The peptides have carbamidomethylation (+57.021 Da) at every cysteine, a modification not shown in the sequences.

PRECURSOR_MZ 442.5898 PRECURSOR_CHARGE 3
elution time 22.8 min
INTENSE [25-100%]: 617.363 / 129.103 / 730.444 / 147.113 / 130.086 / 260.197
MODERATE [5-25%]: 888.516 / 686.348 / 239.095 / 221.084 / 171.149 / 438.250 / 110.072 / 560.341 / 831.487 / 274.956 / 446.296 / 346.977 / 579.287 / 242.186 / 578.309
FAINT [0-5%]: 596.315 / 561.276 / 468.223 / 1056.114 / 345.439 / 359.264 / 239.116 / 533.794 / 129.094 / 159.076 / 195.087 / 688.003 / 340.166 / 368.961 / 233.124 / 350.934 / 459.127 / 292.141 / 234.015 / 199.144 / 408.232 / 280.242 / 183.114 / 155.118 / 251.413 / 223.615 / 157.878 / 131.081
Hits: {"KATHGTLGNSVLK": "very strong"}
PTMs: none | Chemical formula: C57H100N18O18 | Theoretical neutral mass: 1324.7463 Da | Precursor mass error: +1.0 ppm | Matched intensity: 76% | From protein: Solute carrier family 22 member 12 (SLC22A12, Q96S37) | Taxon: Homo sapiens | Neutral mass: 1324.748 Da
Peaks accounted for: 110.072 (H immonium), 129.103 (y1-H2O), 130.086 (y1-NH3), 131.081 (GT-CO internal), 147.113 (y1), 159.076 (GT internal), 183.114 (b2-NH3), 195.087 (HG internal), 239.116 (TH internal), 242.186 (y2-H2O), 260.197 (y2), 359.264 (y3), 438.250 (b4), 446.296 (y4), 533.794 (b11²⁺), 560.341 (y5), 578.309 (b6-H2O), 579.287 (b6-NH3), 596.315 (b6), 617.363 (y6), 730.444 (y7), 831.487 (y8), 888.516 (y9)

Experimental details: The sample derives from Homo sapiens. Digestion was done with trypsin. Peptides were fragmented with HCD.